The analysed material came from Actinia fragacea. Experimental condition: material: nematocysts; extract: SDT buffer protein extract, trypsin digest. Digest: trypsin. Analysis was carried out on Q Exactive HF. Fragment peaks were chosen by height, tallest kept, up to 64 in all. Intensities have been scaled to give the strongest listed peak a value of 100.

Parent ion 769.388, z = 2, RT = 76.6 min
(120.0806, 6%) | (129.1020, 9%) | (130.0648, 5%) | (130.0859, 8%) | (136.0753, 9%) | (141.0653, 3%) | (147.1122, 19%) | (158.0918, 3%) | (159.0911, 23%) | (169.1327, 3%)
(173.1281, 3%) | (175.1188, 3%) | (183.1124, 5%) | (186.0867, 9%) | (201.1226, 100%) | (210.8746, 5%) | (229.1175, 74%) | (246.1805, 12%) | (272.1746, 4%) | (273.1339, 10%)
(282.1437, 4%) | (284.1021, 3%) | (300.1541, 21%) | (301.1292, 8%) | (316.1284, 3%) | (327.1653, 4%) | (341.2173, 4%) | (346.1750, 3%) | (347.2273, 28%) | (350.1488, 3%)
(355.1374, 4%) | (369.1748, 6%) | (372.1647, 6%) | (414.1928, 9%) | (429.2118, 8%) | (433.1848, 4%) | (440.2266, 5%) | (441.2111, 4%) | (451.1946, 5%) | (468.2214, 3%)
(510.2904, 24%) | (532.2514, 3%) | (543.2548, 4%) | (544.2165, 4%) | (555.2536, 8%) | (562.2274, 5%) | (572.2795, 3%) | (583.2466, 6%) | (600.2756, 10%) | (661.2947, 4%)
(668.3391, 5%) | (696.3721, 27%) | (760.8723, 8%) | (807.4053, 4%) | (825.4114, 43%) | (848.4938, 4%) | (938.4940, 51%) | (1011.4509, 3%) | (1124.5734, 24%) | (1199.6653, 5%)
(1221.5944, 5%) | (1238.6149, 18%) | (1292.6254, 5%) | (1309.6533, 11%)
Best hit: unknown
Observed mass: 1536.761 Da